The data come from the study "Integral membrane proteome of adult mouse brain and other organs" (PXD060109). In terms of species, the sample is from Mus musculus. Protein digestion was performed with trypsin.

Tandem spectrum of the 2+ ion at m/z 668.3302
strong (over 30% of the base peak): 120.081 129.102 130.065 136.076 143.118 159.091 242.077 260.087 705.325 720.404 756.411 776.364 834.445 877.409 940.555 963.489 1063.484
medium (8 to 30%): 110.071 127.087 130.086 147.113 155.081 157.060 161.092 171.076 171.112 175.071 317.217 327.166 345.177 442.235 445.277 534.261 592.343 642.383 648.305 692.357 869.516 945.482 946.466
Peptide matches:
1. N[Deamidated]SGIENGAFQGLK - 0.98
Monoisotopic mass: 1334.6466 Da
Error: -0.6 ppm
Matched intensity: 43%
Backbone bonds with an ion: 8 of 12
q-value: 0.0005
Species: Mus musculus
Assignments: F immonium = 120.081; y1-18 = 129.102; y1-17 = 130.086; y1 = 147.113; a2 = 175.071; b3-18 = 242.077; b3 = 260.087; y3 = 317.217; y4 = 445.277; y5 = 592.343; y7 = 720.404; y8 = 834.445; y9-18 = 945.482; y9-17 = 946.466; y9 = 963.489